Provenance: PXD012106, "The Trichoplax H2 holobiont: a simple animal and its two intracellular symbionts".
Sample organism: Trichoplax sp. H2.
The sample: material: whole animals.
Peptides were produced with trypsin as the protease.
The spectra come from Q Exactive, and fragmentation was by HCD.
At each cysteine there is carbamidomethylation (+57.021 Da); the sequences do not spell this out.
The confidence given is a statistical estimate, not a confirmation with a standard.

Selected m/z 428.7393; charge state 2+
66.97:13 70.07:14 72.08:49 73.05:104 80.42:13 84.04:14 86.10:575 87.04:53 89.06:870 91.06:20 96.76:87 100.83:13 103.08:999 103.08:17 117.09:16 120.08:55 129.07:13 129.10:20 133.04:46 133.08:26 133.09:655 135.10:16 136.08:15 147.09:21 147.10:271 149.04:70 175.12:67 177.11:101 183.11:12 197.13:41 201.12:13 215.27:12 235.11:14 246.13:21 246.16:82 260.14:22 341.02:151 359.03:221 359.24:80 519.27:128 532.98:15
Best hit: (pyro)-QLICLAR (confidence 95%)
Modified residues: cyclisation to pyroglutamate on the N-terminus; Formula: C37H65N11O10S; Backbone bonds with an ion: 4 of 6
What each peak is:
ion	m/z
a(1)	84.04
imm(L/I)	86.10
imm(C(cam))	133.04
y(1)	175.12
a(2)	197.13
y(2)	246.16
y(4)(2+)	260.14
y(3)	359.24
y(4)	519.27